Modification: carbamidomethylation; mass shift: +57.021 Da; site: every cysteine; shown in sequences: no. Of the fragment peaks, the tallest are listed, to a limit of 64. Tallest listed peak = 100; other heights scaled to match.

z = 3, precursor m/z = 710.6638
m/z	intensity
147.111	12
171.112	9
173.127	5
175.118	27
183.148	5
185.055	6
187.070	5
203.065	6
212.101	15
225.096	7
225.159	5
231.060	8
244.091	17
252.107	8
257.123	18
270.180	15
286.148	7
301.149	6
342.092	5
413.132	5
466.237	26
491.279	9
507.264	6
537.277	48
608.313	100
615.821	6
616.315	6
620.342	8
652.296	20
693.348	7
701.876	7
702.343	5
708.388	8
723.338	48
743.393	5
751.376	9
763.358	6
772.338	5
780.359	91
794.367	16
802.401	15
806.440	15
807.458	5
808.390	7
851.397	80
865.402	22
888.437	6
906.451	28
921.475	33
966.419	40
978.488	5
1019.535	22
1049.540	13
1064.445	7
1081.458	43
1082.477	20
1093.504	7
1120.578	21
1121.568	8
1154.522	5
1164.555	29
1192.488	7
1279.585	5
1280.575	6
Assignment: LGVVNHSVDQN[+0.9840]DAGDAAYQR (99%)
Mods: deamidation on N11
Chemical formula: C88H136N28O34
Calculated monoisotopic mass: 2128.9774 Da
Error: -3.7 ppm
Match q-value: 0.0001
Protein match: AUH (MEDL_12430, A0A8S3QPT5)
Location: 291-310
Species: Mytilus edulis
Peak annotations:
147.111	12	unassigned
171.112	9	b2
173.127	5	unassigned
175.118	27	y1
183.148	5	unassigned
185.055	6	unassigned
187.070	5	internal-DA
203.065	6	internal-N[+0.9840]D-CO
212.101	15	unassigned
225.096	7	internal-HS
225.159	5	unassigned
231.060	8	internal-N[+0.9840]D
244.091	17	internal-DQ
252.107	8	internal-NH
257.123	18	unassigned
270.180	15	b3
286.148	7	y2-NH3
301.149	6	unassigned
342.092	5	unassigned
413.132	5	unassigned
466.237	26	y3
491.279	9	unassigned
507.264	6	unassigned
537.277	48	y4
608.313	100	y5
615.821	6	unassigned
616.315	6	unassigned
620.342	8	b6
652.296	20	unassigned
693.348	7	unassigned
701.876	7	unassigned
702.343	5	unassigned
708.388	8	unassigned
723.338	48	y6
743.393	5	unassigned
751.376	9	unassigned
763.358	6	unassigned
772.338	5	unassigned
780.359	91	y7
794.367	16	unassigned
802.401	15	unassigned
806.440	15	b8
807.458	5	unassigned
808.390	7	unassigned
851.397	80	y8
865.402	22	unassigned
888.437	6	unassigned
906.451	28	unassigned
921.475	33	b9
966.419	40	y9
978.488	5	unassigned
1019.535	22	unassigned
1049.540	13	b10
1064.445	7	unassigned
1081.458	43	y10
1082.477	20	unassigned
1093.504	7	unassigned
1120.578	21	unassigned
1121.568	8	unassigned
1154.522	5	unassigned
1164.555	29	b11
1192.488	7	y11-NH3
1279.585	5	b12
1280.575	6	unassigned

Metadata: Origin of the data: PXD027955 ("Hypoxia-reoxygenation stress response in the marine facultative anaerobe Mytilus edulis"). The sample was sourced from Mytilus edulis. Conditions of this sample: material: digestive gland mitochondria; extract: phosphoprotein enrichment; treatment: normoxic control. Peptides were produced with trypsin as the protease. Data acquired on Q Exactive.